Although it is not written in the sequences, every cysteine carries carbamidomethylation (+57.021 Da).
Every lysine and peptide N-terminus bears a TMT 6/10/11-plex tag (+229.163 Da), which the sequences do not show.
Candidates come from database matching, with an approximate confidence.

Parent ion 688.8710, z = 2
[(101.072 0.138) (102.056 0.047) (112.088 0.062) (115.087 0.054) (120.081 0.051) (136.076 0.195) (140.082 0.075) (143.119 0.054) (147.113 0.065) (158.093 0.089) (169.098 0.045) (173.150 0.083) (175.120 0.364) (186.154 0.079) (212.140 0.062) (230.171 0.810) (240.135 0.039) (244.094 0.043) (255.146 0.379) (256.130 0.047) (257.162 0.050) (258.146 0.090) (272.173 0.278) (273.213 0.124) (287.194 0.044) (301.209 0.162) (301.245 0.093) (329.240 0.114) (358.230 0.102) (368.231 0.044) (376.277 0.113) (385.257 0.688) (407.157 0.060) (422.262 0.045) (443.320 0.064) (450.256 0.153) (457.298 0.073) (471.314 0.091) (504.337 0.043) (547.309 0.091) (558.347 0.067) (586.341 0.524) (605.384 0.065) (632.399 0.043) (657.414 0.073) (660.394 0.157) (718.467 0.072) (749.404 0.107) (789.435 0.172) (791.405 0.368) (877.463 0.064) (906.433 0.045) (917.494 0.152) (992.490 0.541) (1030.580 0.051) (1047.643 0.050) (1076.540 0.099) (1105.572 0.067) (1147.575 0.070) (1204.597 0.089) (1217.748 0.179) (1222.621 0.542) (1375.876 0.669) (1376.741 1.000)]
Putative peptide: AGLDYQDLPR (confidence 99%)
Modified residues: only the fixed ones
Intensity explained: 62%
Cleavages seen: 9 of 9
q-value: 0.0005
Precursor neutral mass: 1375.727 Da
Labelled peaks:
- parent, 1376.741
- tag ion, 230.171
- y3, 385.257
- b7, 992.490
- b4, 586.341
- y2-17, 255.146
- y6, 791.405
- y1, 175.120
- y2, 272.173
- Y immonium, 136.076
- b1, 301.209
- Q immonium, 101.072
- a1, 273.213
- b5, 749.404
- b2, 358.230
- y9, 1076.540
- b3, 471.314
- y1-17, 158.093
- a4, 558.347
- b8, 1105.572
- b6, 877.463
- a3, 443.320
- R-17 immonium, 112.088
- int(DYQ), 407.157
- y7, 906.433
- y3-17, 368.231
- int(QD), 244.094

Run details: The sample material stems from Cupriavidus necator H16. The study examines how Cupriavidus necator H16 responds to nitrogen limitation, which induces PHA bioplastic production. Cells were grown 48 h in minimal gluconate medium with full or limited ammonium. They were compared by expression proteomics and by TMT-labelled thermal proteome profiling of intact cells across a heat gradient. Conditions of this sample: strain: H16; material: cells. The digesting enzyme was trypsin. The measurements were made on Q Exactive. Fragments with a clear isotope pattern were recalculated as singly charged ions.